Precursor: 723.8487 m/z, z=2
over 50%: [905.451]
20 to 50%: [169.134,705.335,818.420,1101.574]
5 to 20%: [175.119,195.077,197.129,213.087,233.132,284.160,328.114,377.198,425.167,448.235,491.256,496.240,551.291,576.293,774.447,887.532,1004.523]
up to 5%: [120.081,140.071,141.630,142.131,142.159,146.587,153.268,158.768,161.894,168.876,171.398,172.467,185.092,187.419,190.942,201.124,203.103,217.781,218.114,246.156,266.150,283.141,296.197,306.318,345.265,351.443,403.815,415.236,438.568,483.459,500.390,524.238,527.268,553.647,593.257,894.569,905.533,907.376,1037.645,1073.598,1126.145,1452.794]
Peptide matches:
1) ETDPVSLEQAMAR - 99%
Modifications: none
Monoisotopic mass: 1445.6820 Da
Cleavages seen: 10 of 12
Species: Candidatus Thiodictyon
Observed mass: 1445.683 Da
Residues whose order the peaks leave open: E1-D3
Peak assignments: 169.134 -> internal-PV-CO | 175.119 -> y1 | 197.129 -> internal-PV | 201.124 -> internal-SL | 203.103 -> a2 | 213.087 -> b2-H2O | 246.156 -> y2 | 266.150 -> internal-PVS-H2O | 284.160 -> internal-PVS | 328.114 -> b3-H2O | 377.198 -> y3 | 425.167 -> b4-H2O | 448.235 -> y4 | 524.238 -> b5-H2O | 551.291 -> y10²⁺ | 576.293 -> y5 | 705.335 -> y6 | 818.420 -> y7 | 905.451 -> y8 | 1004.523 -> y9 | 1101.574 -> y10
Likely co-fragmented peptide: M[+15.9949]LNGEIALVTGASR, 2+, precursor 724.38. Ions: 491.256 -> y5 | 774.447 -> y8 | 887.532 -> y9 | 1073.598 -> y11

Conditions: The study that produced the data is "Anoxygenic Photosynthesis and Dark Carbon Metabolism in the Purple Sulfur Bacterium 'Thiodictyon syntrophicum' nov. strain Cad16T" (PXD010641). The biological source of the sample is Candidatus Thiodictyon syntrophicum str. Cad16. Sample conditions: strain: Cad16T; genome: GCA_002813775.1; material: cells from in situ dialysis bag culture; medium: autotrophic Pfennig's medium II; setting: Lake Cadagno chemocline, in situ. The peptides result from digestion with trypsin. How were the spectra acquired? On Q Exactive, using HCD.